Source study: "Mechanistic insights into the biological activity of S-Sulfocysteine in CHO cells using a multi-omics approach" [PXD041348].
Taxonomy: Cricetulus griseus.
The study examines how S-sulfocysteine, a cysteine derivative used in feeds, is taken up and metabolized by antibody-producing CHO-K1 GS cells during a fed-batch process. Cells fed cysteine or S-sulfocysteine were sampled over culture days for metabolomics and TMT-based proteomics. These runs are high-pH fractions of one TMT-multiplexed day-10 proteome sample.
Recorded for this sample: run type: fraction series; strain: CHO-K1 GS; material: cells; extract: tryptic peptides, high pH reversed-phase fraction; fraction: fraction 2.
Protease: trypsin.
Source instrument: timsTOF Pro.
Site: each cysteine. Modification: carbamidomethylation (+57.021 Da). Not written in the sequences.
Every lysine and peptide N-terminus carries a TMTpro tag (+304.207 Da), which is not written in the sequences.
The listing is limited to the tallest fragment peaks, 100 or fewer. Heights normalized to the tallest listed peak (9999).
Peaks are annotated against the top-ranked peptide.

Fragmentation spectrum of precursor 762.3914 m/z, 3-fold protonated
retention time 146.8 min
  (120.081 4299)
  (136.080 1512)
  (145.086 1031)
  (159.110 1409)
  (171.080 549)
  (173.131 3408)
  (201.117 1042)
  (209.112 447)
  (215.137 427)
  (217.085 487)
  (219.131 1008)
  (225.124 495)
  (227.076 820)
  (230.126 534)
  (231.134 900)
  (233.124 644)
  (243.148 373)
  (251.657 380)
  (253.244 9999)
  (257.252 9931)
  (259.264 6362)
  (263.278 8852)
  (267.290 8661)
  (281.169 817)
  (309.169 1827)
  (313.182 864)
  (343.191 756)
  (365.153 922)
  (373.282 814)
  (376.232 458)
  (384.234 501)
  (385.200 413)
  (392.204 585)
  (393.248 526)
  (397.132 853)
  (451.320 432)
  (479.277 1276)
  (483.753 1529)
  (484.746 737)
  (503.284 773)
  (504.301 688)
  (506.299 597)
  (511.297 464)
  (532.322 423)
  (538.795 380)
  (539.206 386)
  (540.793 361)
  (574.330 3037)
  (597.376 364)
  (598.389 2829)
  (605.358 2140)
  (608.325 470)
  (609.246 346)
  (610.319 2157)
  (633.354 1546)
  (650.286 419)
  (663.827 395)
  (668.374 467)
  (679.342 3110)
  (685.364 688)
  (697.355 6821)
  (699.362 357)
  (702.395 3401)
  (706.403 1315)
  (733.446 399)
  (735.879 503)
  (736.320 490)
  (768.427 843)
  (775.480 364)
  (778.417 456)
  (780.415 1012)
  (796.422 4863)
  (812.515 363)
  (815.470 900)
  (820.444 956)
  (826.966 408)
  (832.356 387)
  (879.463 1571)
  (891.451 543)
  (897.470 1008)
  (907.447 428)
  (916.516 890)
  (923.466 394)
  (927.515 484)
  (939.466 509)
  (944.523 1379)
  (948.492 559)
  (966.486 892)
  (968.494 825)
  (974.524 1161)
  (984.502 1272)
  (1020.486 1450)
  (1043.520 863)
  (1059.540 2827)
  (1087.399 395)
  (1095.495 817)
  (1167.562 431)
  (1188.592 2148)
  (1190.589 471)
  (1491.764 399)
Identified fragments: 697.355 b4 | 796.422 b5 | 702.395 y6 | 679.342 b4-H2O | 574.330 y5 | 1059.540 y9 | 610.319 b3 | 1188.592 y10 | 879.463 b6-H2O | 944.523 y8 | 479.277 b2 | 984.502 b7 | 897.470 b6 | 815.470 y7 | 966.486 b7-H2O | 768.427 a5 | 503.284 y4 | 343.191 y6-NH3++ | 685.364 y6-NH3 | 778.417 b5-H2O | 243.148 y4-H2O++
Candidate peptides:
1. SSMSVTSLEDELQASIQR (99%)
PTMs: only the fixed ones
Elemental formula: C88[13C]7H162N24[15N]2O36S
Cleavages seen: 13 of 17
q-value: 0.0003
Neutral mass: 2284.152 Da
Order taken from the database: S1-S2, S15-R18